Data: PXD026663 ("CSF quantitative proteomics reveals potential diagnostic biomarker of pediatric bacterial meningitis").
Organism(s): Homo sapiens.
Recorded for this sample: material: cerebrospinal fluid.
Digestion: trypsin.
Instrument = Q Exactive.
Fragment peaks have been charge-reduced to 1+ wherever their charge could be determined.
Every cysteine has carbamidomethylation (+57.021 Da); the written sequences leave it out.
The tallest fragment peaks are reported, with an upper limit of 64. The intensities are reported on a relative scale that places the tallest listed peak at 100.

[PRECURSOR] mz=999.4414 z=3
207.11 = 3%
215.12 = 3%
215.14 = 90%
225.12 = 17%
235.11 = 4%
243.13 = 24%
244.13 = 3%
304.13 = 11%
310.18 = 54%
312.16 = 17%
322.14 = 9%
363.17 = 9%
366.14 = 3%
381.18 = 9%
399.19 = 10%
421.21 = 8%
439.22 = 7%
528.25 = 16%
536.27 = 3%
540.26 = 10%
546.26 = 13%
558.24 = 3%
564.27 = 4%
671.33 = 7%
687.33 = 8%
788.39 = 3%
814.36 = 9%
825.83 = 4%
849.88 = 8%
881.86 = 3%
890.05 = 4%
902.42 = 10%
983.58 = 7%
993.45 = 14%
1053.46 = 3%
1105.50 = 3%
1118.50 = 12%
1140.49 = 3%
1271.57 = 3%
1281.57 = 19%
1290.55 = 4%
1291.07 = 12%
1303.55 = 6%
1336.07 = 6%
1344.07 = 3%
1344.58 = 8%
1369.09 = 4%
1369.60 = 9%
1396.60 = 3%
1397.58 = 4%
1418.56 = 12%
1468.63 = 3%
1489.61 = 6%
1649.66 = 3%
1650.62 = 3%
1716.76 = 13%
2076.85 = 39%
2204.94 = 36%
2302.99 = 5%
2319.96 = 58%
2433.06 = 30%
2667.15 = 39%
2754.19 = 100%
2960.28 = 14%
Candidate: ELSSFIDKGQELCADYSENTFTEYK with a sodium ion in place of a proton (+21.982 Da); the site is not settled (confidence 90%)
Protein match: Vitamin D-binding protein (GC, P02774); Observed mass: 2995.302 Da
Labelled peaks:
y23 2754.19
a2 215.14
y19 2319.96
y2 310.18
y17 2076.85
y22 2667.15
y18 2204.94
y20 2433.06
b2 243.13
y21-H2O++ 1281.57
b2-H2O 225.12
b3-H2O 312.16
p-H2O+++ 993.45
b5-H2O 546.26
y11 1418.56
internal SSF-H2O 304.13
y7 902.42
y4 540.26
b4-H2O 399.19
internal NTF 363.17
internal SSF 322.14
y23-NH3++ iso1 1369.60
y5 687.33
b23++ iso1 1344.58
y3-H2O 421.21
y3 439.22
y10 1303.55
y12 1489.61
internal SF 235.11
y21++ 1290.55
b5 564.27
y23-NH3++ 1369.09
a5 536.27
internal SF-CO 207.11
y13 1649.66
b23++ 1344.07
internal DK 244.13
y6 788.39
y8 1053.46
y14++ 881.86
y9 1140.49